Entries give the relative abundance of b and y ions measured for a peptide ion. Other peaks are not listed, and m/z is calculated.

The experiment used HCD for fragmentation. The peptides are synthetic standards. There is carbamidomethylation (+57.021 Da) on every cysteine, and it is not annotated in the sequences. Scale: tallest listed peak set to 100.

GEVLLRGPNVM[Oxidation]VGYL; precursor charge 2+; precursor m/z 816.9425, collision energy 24
132.10[4] = y1
187.07[11] = b2
286.14[37] = b3
295.17[59] = y2
352.19[28] = y3
399.22[21] = b4
451.26[41] = y4
468.77[2] = b9^2+
512.31[10] = b5
518.30[17] = b10^2+
591.82[82] = b11^2+
598.29[34] = y5
617.83[3] = y11^2+
641.35[52] = b12^2+
668.41[67] = b6
669.86[100] = b13^2+
674.38[8] = y12^2+
697.36[4] = y6
723.91[3] = y13^2+
725.43[21] = b7
751.40[87] = b14^2+
822.48[2] = b8
908.45[9] = y8
936.53[16] = b9
965.48[27] = y9
1035.59[65] = b10
1121.58[28] = y10
1182.63[68] = b11
1234.66[21] = y11
1281.70[53] = b12
1338.72[46] = b13
1347.75[7] = y12
1501.78[3] = b14

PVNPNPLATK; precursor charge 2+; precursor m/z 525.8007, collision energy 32
147.11[11] = y1
197.13[94] = b2
248.16[16] = y2
311.17[74] = b3
319.20[14] = y3
370.72[14] = y7^2+
408.22[2] = b4
427.74[7] = y8^2+
432.28[1] = y4
522.27[10] = b5
529.33[52] = y5
643.38[13] = y6
732.40[2] = b7
740.43[100] = y7
803.44[2] = b8
854.47[98] = y8
953.54[23] = y9

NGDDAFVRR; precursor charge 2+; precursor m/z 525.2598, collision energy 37
172.07[14] = b2
175.12[57] = y1
287.10[5] = b3
289.18[4] = y4^2+
324.70[100] = y5^2+
331.22[3] = y2
382.21[59] = y6^2+
402.13[4] = b4
430.29[4] = y3
439.73[7] = y7^2+
468.24[11] = y8^2+
473.16[2] = b5
577.36[4] = y4
620.23[1] = b6
648.39[4] = y5
763.42[3] = y6
875.40[7] = b8

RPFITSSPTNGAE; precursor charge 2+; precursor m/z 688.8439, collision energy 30
148.06[47] = y1
219.10[23] = y2
254.16[4] = b2
276.12[9] = y3
390.16[6] = y4
401.23[4] = b3
494.27[6] = b9^2+
514.31[25] = b4
551.29[6] = b10^2+
579.80[100] = b11^2+
588.26[30] = y6
615.36[16] = b5
675.29[3] = y7
702.39[15] = b6
789.43[75] = b7
987.53[31] = b9
1101.57[25] = b10
1158.59[23] = b11
1229.63[10] = b12

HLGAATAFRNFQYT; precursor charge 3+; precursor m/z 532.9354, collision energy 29
120.07[42] = y1
251.15[64] = b2
276.15[2] = b6^2+
283.13[38] = y2
308.17[4] = b3
379.21[10] = b4
450.25[13] = b5
463.25[5] = b9^2+
520.28[13] = b10^2+
551.29[6] = b6
593.81[28] = b11^2+
622.33[5] = b7
657.84[100] = b12^2+
730.37[1] = y13^2+
739.37[13] = b13^2+
975.47[2] = y7
1186.61[1] = b11

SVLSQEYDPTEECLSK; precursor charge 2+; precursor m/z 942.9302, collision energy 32
147.11[3] = y1
187.11[37] = b2
234.14[8] = y2
300.19[13] = b3
347.23[4] = y3
387.22[6] = b4
482.23[4] = y8^2+
507.26[17] = y4
636.30[16] = y5
644.33[4] = b6
765.34[8] = y6
866.39[6] = y7
963.45[100] = y8
1078.47[29] = y9
1241.54[32] = y10
1370.58[20] = y11
1498.64[3] = y12
1585.67[11] = y13
1698.75[2] = y14

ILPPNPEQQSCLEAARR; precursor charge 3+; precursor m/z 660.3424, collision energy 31
175.12[6] = y1
227.18[13] = b2
609.80[3] = y10^2+
674.33[3] = y11^2+
722.85[55] = y12^2+
779.87[19] = y13^2+
828.40[61] = y14^2+
876.93[100] = y15^2+

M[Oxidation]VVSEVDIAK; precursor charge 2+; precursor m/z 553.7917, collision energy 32
147.11[11] = y1
218.15[15] = y2
247.11[41] = b2
331.23[18] = y3
346.18[33] = b3
446.26[13] = y4
545.33[13] = y5
674.37[13] = y6
761.40[87] = y7
776.35[3] = b7
860.47[100] = y8
959.54[8] = y9

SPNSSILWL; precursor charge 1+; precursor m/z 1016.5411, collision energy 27
185.09[5] = b2
299.14[43] = b3
318.18[14] = y2
386.17[46] = b4
431.27[5] = y3
473.20[41] = b5
544.35[3] = y4
586.28[81] = b6
699.37[100] = b7
885.45[50] = b8
929.51[1] = y8

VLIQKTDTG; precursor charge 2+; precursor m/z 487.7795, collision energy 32
177.09[10] = y2
213.16[87] = b2
326.24[5] = b3
381.70[13] = y7^2+
521.26[82] = y5
649.32[77] = y6
762.40[100] = y7
798.47[4] = b7
875.48[21] = y8

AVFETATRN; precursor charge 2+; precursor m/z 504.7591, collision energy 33
133.06[3] = y1
171.11[30] = b2
281.65[1] = y5^2+
289.16[4] = y2
318.18[8] = b3
390.21[11] = y3
419.71[2] = y7^2+
447.22[1] = b4
461.25[25] = y4
562.29[99] = y5
691.34[58] = y6
838.41[100] = y7
876.46[4] = b8

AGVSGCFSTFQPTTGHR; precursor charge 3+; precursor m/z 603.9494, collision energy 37
129.07[5] = b2
175.12[21] = y1
228.13[10] = b3
312.18[2] = y2
315.17[4] = b4
334.68[6] = y6^2+
369.20[9] = y3
372.19[2] = b5
470.25[11] = y4
532.22[2] = b6
571.29[14] = y5
668.35[100] = y6
679.29[3] = b7
796.41[14] = y7
943.47[13] = y8
1044.52[7] = y9
1131.55[9] = y10
1278.62[4] = y11

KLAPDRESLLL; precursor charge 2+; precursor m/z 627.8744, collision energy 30
132.10[16] = y1
242.19[25] = b2
245.19[23] = y2
313.22[30] = b3
449.24[5] = b8^2+
471.77[3] = y8^2+
505.79[42] = b9^2+
507.28[3] = y9^2+
525.30[3] = b5
562.33[71] = b10^2+
730.45[12] = y6
810.45[1] = b7
845.47[3] = y7
897.48[5] = b8
942.53[94] = y8
1010.56[26] = b9
1013.56[100] = y9
1123.65[6] = b10
1126.65[45] = y10

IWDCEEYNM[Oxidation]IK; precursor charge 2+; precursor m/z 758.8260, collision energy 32
147.11[18] = y1
260.20[14] = y2
300.17[62] = b2
407.23[29] = y3
415.20[25] = b3
521.28[39] = y4
551.73[6] = y8^2+
575.23[2] = b4
684.34[45] = y5
704.27[2] = b5
813.38[34] = y6
833.31[2] = b6
942.42[29] = y7
1102.45[40] = y8
1217.48[100] = y9
1257.46[2] = b9
1403.56[11] = y10